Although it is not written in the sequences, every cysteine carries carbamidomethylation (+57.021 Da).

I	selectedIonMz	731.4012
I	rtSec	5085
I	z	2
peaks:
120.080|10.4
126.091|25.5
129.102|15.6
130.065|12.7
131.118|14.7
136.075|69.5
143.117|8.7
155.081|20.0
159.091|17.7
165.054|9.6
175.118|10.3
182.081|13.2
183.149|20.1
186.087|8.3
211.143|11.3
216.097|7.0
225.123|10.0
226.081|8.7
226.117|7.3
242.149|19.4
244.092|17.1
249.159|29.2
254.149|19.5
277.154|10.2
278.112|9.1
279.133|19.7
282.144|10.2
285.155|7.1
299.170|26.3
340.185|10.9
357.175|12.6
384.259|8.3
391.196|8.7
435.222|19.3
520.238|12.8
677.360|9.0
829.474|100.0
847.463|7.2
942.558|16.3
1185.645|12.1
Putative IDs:
1. LYNELPIELTTR (90%)
Modifications: none
Molecular formula: C66H108N16O21
Error: +0.2 ppm
Bonds covered: 5 of 11
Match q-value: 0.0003
Neutral mass: 1460.788 Da
Order taken from the database: L1-Y2, P6-T11
Identified fragments: 136.075 immonium Y; 175.118 y1; 249.159 a2; 277.154 b2; 340.185 ELP internal; 357.175 NEL internal; 391.196 b3; 520.238 b4; 829.474 y7; 942.558 y8; 1185.645 y10

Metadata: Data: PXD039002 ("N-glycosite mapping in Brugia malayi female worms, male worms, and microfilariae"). The specimen is from Brugia malayi. Worm lysis in SDS/DTT, FASP trypsin digestion, optional Fbs1-GYR N-glycopeptide enrichment, PNGase F deglycosylation in 18O water; nanoLC C18 (Aurora 25 cm) 180 min gradient, Q Exactive, top-10 stepped-energy HCD, technical triplicates. Sample details: material: microfilariae; time: microfilariae; treatment: PNGase F deglycosylation in 18O water; extract: total tryptic peptides (no enrichment). The protein sample was treated with trypsin for digestion. Acquired on Q Exactive with HCD.